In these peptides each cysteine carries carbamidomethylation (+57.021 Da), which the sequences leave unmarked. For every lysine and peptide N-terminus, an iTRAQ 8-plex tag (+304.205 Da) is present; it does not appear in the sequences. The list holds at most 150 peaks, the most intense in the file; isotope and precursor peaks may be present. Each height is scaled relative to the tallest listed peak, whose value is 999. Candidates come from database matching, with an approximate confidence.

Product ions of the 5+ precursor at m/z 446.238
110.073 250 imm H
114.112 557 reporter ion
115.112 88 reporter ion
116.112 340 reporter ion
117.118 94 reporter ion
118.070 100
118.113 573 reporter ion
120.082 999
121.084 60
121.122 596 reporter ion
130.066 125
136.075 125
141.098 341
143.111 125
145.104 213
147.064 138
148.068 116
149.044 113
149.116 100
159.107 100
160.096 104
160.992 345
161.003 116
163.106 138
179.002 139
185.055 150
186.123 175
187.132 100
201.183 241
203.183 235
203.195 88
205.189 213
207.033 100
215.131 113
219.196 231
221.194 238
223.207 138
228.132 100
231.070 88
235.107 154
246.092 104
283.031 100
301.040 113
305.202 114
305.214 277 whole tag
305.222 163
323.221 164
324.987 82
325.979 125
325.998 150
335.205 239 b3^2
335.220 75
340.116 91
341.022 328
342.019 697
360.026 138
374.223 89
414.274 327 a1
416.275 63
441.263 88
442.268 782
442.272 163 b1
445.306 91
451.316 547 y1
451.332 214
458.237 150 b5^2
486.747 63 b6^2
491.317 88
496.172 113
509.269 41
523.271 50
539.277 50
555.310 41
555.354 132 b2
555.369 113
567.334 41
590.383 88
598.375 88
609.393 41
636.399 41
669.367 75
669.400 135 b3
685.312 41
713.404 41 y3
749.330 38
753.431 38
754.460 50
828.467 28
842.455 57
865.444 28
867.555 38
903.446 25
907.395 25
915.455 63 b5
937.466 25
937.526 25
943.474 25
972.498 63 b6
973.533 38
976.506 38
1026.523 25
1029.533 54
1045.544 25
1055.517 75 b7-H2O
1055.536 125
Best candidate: HINMDGTINVDDFK - 0.98
Formula: C83[13C]14H155N25[15N]2O30S
Explained intensity: 30%
Bonds covered: 7 of 13
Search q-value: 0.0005
Source protein: U5 small nuclear ribonucleoprotein 200 kDa helicase (SNRNP200, A0ABI7YFE0)
Protein's organism: Felis catus
Precursor neutral mass: 2226.154 Da

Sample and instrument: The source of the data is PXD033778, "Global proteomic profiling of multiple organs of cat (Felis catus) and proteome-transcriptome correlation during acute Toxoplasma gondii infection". Origin (species): Felis catus. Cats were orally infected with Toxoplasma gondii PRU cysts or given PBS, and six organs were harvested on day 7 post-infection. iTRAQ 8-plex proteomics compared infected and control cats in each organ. Sample details: time: 7 days post-infection. The proteins underwent trypsin digestion. Instrument for these spectra: TripleTOF 5600.